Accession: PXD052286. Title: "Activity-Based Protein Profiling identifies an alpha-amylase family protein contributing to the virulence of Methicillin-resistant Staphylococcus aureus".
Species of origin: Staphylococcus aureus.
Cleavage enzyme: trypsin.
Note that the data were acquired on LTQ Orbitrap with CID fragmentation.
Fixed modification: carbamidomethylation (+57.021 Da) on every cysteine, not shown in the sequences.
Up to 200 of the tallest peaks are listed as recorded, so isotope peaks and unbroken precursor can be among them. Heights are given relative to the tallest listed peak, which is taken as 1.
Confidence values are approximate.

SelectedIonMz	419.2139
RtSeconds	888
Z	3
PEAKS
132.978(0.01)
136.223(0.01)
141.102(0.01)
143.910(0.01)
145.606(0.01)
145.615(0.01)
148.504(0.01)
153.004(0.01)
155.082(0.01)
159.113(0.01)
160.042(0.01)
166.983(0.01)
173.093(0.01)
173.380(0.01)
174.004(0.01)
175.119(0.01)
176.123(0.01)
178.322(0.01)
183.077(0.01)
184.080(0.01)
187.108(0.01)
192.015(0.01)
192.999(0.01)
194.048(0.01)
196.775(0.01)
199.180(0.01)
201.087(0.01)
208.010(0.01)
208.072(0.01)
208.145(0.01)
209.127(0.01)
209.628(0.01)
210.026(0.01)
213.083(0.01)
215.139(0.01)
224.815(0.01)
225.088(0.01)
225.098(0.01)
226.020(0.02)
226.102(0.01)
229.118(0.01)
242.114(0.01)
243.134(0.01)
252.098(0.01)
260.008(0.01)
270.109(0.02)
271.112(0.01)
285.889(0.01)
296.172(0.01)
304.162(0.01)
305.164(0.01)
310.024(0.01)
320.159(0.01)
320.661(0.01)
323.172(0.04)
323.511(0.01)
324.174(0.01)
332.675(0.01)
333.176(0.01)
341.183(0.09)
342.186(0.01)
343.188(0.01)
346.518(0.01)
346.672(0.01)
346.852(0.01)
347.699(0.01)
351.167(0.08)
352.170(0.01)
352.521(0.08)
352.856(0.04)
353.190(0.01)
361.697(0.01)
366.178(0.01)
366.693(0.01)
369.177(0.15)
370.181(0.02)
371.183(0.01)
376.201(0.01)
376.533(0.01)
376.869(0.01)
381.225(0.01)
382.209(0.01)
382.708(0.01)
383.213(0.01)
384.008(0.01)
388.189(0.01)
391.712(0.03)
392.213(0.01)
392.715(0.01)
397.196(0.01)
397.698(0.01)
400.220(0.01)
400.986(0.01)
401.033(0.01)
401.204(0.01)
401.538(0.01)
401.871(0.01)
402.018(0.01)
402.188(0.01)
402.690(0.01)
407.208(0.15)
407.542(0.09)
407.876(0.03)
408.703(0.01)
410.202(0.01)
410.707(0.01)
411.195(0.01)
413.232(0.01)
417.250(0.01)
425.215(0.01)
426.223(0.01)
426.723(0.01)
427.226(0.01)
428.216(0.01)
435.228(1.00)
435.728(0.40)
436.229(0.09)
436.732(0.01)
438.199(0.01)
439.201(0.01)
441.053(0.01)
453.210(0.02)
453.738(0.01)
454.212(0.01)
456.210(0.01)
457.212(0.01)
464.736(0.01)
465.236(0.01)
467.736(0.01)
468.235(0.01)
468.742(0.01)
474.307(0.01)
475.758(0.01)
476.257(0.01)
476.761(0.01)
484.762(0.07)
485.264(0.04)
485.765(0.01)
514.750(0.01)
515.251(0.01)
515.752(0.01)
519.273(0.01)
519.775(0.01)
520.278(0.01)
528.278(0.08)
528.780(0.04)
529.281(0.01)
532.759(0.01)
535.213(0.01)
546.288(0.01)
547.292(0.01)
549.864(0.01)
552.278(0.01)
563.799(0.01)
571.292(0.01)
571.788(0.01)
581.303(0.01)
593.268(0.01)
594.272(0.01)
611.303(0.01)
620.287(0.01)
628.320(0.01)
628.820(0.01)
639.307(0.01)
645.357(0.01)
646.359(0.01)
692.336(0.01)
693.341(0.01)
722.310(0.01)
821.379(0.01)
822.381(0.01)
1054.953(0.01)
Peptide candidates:
  EASVSHVEIER | 0.90
Modified residues: none
Theoretical neutral mass: 1254.6204 Da
Bonds covered: 10 of 10
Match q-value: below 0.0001
Protein: Small ribosomal subunit protein uS3 (rpsC, P66552)
Protein positions: 48-58
Ion assignments:
m/z 435.228: y7²⁺
m/z 435.728: y7²⁺ M+1
m/z 369.177: b4-H2O
m/z 436.229: y7²⁺ M+2
m/z 352.521: y9³⁺
m/z 528.278: y9²⁺
m/z 484.762: y8²⁺
m/z 528.780: y9²⁺ M+1
m/z 485.264: y8²⁺ M+1
m/z 352.856: y9³⁺ M+1
m/z 391.712: y6²⁺
m/z 370.181: b4-H2O M+1
m/z 270.109: b3-H2O
m/z 453.210: int. SHVE
m/z 353.190: y9³⁺ M+2
m/z 529.281: y9²⁺ M+2
m/z 392.213: y6²⁺ M+1
m/z 426.223: y7-H2O²⁺
m/z 456.210: b5-H2O
m/z 485.765: y8²⁺ M+2
m/z 183.077: b2-H2O
m/z 304.162: y2
m/z 546.288: y4
m/z 175.119: y1
m/z 645.357: y5
m/z 821.379: b8-H2O
m/z 692.336: b7-H2O
m/z 159.113: int. SV-CO
m/z 519.273: y9-H2O²⁺
m/z 225.098: int. SH
m/z 426.723: y7-H2O²⁺ M+1
m/z 593.268: b6-H2O
m/z 209.127: y3²⁺
m/z 467.736: b9-H2O²⁺
m/z 187.108: int. SV
m/z 454.212: int. SHVE M+1
m/z 371.183: b4-H2O M+2
m/z 376.201: y10³⁺
m/z 822.381: b8-H2O M+1
m/z 346.672: b7-H2O²⁺
m/z 519.775: y9-H2O²⁺ M+1
m/z 646.359: y5 M+1
m/z 201.087: b2
m/z 457.212: b5-H2O M+1
m/z 427.226: y7-H2O²⁺ M+2
m/z 547.292: y4 M+1
m/z 271.112: b3-H2O M+1
m/z 693.341: b7-H2O M+1
m/z 400.220: y3-NH3
m/z 392.715: y6²⁺ M+2
m/z 468.235: b9-H2O²⁺ M+1
m/z 305.164: y2 M+1
m/z 475.758: y8-H2O²⁺
m/z 229.118: int. VE
m/z 366.178: int. HVE
m/z 436.732: y7²⁺ M+3
m/z 209.628: y3²⁺ M+1
m/z 628.320: y5-NH3
m/z 411.195: b8-H2O²⁺
m/z 243.134: int. EI
m/z 594.272: b6-H2O M+1
m/z 184.080: b2-H2O M+1
m/z 376.869: y10³⁺ M+2
m/z 376.533: y10³⁺ M+1
m/z 520.278: y9-H2O²⁺ M+2
m/z 563.799: y10²⁺
m/z 323.511: y8³⁺
m/z 476.761: y8-H2O²⁺ M+2
m/z 476.257: y8-H2O²⁺ M+1
m/z 417.250: y3
m/z 226.102: int. SH M+1
m/z 173.093: a2
m/z 176.123: y1 M+1
m/z 215.139: int. EI-CO